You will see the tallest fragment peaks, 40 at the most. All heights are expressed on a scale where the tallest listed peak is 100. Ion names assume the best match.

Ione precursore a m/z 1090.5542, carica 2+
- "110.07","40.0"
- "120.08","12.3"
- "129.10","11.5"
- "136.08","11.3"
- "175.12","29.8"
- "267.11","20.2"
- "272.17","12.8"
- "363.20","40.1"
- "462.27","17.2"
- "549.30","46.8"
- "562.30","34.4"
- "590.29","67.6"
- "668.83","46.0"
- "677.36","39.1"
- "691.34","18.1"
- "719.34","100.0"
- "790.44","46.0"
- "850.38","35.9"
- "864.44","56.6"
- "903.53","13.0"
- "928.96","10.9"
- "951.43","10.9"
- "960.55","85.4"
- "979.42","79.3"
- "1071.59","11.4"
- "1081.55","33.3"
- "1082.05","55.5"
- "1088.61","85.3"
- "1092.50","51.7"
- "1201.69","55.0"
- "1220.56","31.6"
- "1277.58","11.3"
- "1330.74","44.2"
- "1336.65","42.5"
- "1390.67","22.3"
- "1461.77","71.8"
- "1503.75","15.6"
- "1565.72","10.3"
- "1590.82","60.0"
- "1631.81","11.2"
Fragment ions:
110.07 → imm. H
175.12 → y1
267.11 → int EH
363.20 → y3
462.27 → y4
549.30 → y5
562.30 → a5
590.29 → b5
677.36 → y6
691.34 → a6
719.34 → b6
790.44 → y7
850.38 → b7
864.44 → y15++
903.53 → y8
928.96 → y16++
951.43 → a8
960.55 → y9
979.42 → b8
1071.59 → y10-NH3
1081.55 → precursor-H2O++
1082.05 → precursor-NH3++
1088.61 → y10
1092.50 → b9
1201.69 → y11
1220.56 → b10
1277.58 → b11
1330.74 → y12
1390.67 → b12
1461.77 → y13
1503.75 → b13
1590.82 → y14
1631.81 → b14
Suggested sequence: [Gln->pyro-Glu]-QVLEHEMEIQGLLQSVSTR
Chance of being right: 0.99
Modified residues: cyclisation to pyroglutamate on the N-terminus
Calculated mass: 2179.0943 Da
Matched intensity: 90%
Cleavages seen: 15 of 18
Species: Homo sapiens
Order taken from the database: Q1-L3, S17-T18

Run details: The sample is from Homo sapiens. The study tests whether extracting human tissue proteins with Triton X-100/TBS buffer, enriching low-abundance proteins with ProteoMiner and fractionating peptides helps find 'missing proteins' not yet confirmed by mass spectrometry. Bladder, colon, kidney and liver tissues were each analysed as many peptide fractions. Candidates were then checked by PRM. Experimental condition: material: kidney tissue; method: LC-MS/MS, Q Exactive HF. Digested with trypsin. Fragmentation = HCD.